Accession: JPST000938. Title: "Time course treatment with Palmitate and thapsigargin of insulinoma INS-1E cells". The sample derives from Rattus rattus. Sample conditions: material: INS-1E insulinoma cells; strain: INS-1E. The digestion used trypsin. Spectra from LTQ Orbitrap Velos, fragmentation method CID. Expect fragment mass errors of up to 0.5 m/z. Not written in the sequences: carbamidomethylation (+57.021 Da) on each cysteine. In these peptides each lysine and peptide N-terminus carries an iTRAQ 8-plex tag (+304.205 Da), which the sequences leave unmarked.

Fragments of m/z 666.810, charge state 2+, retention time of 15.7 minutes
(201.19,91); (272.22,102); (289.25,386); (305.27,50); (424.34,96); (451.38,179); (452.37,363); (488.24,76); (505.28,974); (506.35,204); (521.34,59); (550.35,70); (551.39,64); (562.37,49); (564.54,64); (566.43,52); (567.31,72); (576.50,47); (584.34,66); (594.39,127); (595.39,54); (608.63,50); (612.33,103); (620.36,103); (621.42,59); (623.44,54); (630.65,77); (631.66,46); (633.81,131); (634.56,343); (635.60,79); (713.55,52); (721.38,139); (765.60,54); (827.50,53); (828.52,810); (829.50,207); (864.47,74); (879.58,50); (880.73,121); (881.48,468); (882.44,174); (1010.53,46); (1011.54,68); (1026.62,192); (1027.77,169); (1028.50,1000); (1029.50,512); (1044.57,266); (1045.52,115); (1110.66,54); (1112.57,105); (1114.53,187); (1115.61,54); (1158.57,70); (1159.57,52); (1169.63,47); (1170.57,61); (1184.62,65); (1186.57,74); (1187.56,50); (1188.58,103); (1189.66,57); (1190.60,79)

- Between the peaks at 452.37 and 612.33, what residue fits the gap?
  Peak-to-peak difference 159.96; matches cysteine (C) with carbamidomethylation, residue mass 160.03.

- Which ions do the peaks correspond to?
  289.25 [y2 +NR]; 505.28 [y4 +SE]; 620.36 [y5 +D]; 721.38 [y6 +T]; 881.48 [y7 +C]; 452.37 [b1 +F]; 612.33 [b2 +C]; 713.55 [b3 +T]; 828.52 [b4 +D]; 1044.57 [b6 +SE]; 1158.57 [b7 +N]; 272.22 [y2-NH3]; 488.24 [y4-NH3]; 864.47 [y7-NH3]; 594.39 [b2-H2O]; 1026.62 [b6-H2O]; 424.34 [a1]; 584.34 [a2]; 506.35 [y4 13C]; 829.50 [b4 13C]; 882.44 [y7 13C]; 1045.52 [b6 13C]; 1159.57 [b7 13C]

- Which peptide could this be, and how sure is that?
  FCTDSENR
Confidence: 0.99

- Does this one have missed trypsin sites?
  None.